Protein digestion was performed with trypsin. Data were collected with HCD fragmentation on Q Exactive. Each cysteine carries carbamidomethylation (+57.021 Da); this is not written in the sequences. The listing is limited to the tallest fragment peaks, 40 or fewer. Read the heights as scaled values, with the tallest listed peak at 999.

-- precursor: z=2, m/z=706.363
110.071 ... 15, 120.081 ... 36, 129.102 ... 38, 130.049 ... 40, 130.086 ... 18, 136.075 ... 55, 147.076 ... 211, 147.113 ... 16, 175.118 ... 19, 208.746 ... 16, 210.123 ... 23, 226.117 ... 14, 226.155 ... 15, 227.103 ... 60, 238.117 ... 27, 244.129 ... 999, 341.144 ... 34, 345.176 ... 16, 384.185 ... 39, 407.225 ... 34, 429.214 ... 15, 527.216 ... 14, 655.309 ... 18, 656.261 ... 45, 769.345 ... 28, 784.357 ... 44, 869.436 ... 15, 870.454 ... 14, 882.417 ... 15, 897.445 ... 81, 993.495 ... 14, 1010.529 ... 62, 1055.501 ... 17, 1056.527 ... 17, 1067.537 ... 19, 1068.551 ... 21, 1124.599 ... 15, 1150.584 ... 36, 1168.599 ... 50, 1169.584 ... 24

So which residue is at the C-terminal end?
It is glutamine (Q).

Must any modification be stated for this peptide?
Negative.

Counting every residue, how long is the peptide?
It has 12 residues.

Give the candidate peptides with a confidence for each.
#1 KPDQWEIIGTPQ - 99%

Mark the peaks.
147.076 (y(1)), 244.129 (y(2)), 345.176 (y(3)), 226.155 (b(2)), 784.357 (b(6)), 897.445 (b(7)), 1010.529 (b(8)), 1168.599 (b(10)), 130.049 (y(1)-NH3), 226.117 (y(2)-H2O), 227.103 (y(2)-NH3), 384.185 (y(4)-H2O), 993.495 (b(8)-NH3), 1150.584 (b(10)-H2O), 341.144 (internal PDQ), 429.214 (internal WEI), 769.345 (internal PDQWEI)

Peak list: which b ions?
b2, b6, b7, b8 and b10.

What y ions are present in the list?
y1, y2 and y3.